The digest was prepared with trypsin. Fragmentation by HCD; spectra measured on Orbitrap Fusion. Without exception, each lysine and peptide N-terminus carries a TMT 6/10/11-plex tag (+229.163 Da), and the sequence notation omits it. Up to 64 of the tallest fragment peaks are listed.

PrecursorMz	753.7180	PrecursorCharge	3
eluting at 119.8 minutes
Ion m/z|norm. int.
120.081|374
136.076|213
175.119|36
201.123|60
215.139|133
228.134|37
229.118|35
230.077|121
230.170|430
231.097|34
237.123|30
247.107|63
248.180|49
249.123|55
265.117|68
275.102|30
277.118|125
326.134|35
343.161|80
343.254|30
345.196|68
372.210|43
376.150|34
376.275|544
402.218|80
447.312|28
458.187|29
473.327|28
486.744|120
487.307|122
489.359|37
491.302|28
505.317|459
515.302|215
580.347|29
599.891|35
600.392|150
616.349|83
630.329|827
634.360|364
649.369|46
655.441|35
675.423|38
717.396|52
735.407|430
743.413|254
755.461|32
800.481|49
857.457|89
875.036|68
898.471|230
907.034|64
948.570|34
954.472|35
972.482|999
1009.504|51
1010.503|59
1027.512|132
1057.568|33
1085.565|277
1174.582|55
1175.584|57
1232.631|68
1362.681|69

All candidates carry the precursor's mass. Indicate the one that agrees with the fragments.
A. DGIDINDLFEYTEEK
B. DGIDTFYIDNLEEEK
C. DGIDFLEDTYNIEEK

A, namely DGIDINDLFEYTEEK. In terms of matched b and y ions, the counts are 16 for A, 7 for B and 7 for C.

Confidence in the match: 0.99
Peak annotations: y1 +K at 376.275 | y2 +E at 505.317 | y3 +E at 634.360 | y4 +T at 735.407 | y5 +Y at 898.471 | y6 +E at 1027.512 | y7 +F at 1174.582 | b1 +D at 345.196 | b2 +G at 402.218 | b3 +I at 515.302 | b4 +D at 630.329 | b5 +I at 743.413 | b6 +N at 857.457 | b7 +D at 972.482 | b8 +L at 1085.565 | b9 +F at 1232.631 | y3-H2O at 616.349 | y4-H2O at 717.396 | y6-H2O at 1009.504 | b7-H2O at 954.472 | a3 at 487.307 | a8 at 1057.568 | internal ID-CO at 201.123 | internal IN at 228.134 | internal ID at 229.118 | internal ND at 230.077 | internal TE at 231.097 | internal YT-CO at 237.123 | internal YT-H2O at 247.107 | internal FE-CO at 249.123 | internal YT at 265.117 | internal FE at 277.118 | internal DIN at 343.161 | internal DIND at 458.187 | F immonium at 120.081 | Y immonium at 136.076 | intact tag at 230.170 | y6-H2O M+1 at 1010.503 | y7 M+1 at 1175.584